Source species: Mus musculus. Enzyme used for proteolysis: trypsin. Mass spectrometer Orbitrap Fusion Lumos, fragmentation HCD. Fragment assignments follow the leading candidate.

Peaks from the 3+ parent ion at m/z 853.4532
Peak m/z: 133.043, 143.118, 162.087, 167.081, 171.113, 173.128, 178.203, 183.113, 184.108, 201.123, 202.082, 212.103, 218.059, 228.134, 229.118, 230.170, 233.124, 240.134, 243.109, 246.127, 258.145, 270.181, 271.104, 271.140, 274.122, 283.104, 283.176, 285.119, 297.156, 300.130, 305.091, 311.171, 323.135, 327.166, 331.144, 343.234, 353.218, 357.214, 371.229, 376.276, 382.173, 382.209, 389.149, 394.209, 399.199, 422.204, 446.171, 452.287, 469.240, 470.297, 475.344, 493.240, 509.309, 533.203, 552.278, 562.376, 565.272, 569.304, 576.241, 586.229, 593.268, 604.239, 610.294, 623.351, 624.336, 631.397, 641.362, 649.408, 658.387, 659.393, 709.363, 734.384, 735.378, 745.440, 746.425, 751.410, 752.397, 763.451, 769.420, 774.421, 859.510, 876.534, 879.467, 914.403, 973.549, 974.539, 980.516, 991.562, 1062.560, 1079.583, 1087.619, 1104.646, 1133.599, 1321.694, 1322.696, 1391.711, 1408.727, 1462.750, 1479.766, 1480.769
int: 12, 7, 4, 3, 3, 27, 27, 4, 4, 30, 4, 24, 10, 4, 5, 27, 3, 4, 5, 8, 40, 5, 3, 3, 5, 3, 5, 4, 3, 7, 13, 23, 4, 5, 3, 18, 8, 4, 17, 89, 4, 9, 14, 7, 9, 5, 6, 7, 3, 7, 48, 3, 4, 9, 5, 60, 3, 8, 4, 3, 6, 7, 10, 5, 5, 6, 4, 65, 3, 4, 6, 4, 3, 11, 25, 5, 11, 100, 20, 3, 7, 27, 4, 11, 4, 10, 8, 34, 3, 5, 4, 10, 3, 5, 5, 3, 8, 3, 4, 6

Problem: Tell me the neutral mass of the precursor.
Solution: 2557.338 Da [(m/z − 1.00728) × 3].

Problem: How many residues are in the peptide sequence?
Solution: It has 23 residues.

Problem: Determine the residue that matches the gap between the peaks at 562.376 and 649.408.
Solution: Here the gap is 87.032, a match for serine (S) with its residue mass of 87.032.

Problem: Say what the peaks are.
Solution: [(376.276, "y1 +K[TMT6plex]"), (475.344, "y2 +V"), (562.376, "y3 +S"), (649.408, "y4 +S"), (763.451, "y5 +N"), (876.534, "y6 +I"), (991.562, "y7 +D"), (1104.646, "y8 +L"), (1321.694, "y10 +GC[Carbamidomethyl]"), (1408.727, "y11 +S"), (1479.766, "y12 +A"), (201.123, "b2 +TV"), (258.145, "b3 +G"), (371.229, "b4 +I"), (470.297, "b5 +V"), (641.362, "b7 +GN"), (769.420, "b8 +Q"), (980.516, "b10 +PN"), (1079.583, "b11 +V"), (631.397, "y4-H2O"), (745.440, "y5-H2O"), (746.425, "y5-NH3"), (859.510, "y6-NH3"), (973.549, "y7-H2O"), (974.539, "y7-NH3"), (1087.619, "y8-NH3"), (1391.711, "y11-NH3"), (1462.750, "y12-NH3"), (183.113, "b2-H2O"), (240.134, "b3-H2O"), (353.218, "b4-H2O"), (452.287, "b5-H2O"), (509.309, "b6-H2O"), (623.351, "b7-H2O"), (624.336, "b7-NH3"), (751.410, "b8-H2O"), (752.397, "b8-NH3"), (1062.560, "b11-NH3"), (1133.599, "b12-NH3"), (173.128, "a2"), (343.234, "a4"), (143.118, "internal GI-CO"), (171.113, "internal GI"), (184.108, "internal PN-CO"), (202.082, "internal NS"), (212.103, "internal PN"), (218.059, "internal GC[Carbamidomethyl]"), (228.134, "internal IN"), (229.118, "internal LD"), (243.109, "internal NQ"), (246.127, "internal C[Carbamidomethyl]L-CO"), (270.181, "internal VGI"), (271.140, "internal VGN"), (274.122, "internal C[Carbamidomethyl]L"), (300.130, "internal GNQ"), (305.091, "internal SGC[Carbamidomethyl]"), (311.171, "internal PNV"), (331.144, "internal GC[Carbamidomethyl]L"), (382.209, "internal PNVA"), (389.149, "internal C[Carbamidomethyl]LD"), (399.199, "internal VGNQ"), (446.171, "internal GC[Carbamidomethyl]LD"), (469.240, "internal PNVAS"), (133.043, "imm. C(cam)"), (230.170, "intact tag"), (1322.696, "y10+i"), (1480.769, "y12+i")]

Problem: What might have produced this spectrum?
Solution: TVGIVGNQPNVASGC[Carbamidomethyl]LDINSSVK[TMT6plex] (prob. 0.99)

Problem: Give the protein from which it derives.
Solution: Propionyl-CoA carboxylase beta chain, mitochondrial (Pccb, Q99MN9), residues 353 to 375.